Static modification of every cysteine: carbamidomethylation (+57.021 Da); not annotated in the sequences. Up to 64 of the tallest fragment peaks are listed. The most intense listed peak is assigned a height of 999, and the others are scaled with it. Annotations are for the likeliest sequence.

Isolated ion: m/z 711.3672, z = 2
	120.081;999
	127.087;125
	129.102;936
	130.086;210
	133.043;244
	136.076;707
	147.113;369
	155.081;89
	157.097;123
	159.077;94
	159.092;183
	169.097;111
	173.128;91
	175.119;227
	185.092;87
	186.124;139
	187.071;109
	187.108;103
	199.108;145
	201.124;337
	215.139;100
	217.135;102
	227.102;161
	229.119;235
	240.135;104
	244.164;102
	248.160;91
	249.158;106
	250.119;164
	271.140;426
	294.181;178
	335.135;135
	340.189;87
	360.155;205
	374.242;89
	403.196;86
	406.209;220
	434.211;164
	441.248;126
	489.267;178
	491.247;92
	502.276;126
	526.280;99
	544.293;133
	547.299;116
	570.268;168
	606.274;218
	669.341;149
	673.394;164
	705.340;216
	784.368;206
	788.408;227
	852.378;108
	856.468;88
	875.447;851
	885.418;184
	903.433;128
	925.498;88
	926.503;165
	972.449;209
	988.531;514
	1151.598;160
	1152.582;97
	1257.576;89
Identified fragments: y1+ +K = 147.113; y3+ +NI = 374.242; y4+ +D = 489.267; y6+ +AI = 673.394; y7+ +D = 788.408; y8+ +S = 875.447; y9+ +L = 988.531; y10+ +Y = 1151.598; b2+ +VG = 157.097; b3+ +N = 271.140; b4+ +Y = 434.211; y1-NH3+ = 130.086; a2+ = 129.102; a4+ = 406.209; internal-GNY = 335.135; imm. Y = 136.076
First choice: VGNYLSDAIDNIK, 99%
Monoisotopic mass: 1420.7198 Da
Share of listed intensity explained: 42%
Backbone bonds with an ion: 9 of 12
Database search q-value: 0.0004
Protein match: Apolipoprotein A-II (apoa2, A0A8C4DAE6)
Location: 121-133
Observed mass: 1420.720 Da
Stretches of unproven order: V1-G2, A8-I9, N11-I12

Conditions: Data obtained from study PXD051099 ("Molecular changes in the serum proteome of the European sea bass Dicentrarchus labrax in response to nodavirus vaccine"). The biological source of the sample is Dicentrarchus labrax. The sample: material: blood serum. Protein cleavage by trypsin. MS used: Orbitrap Exploris 480.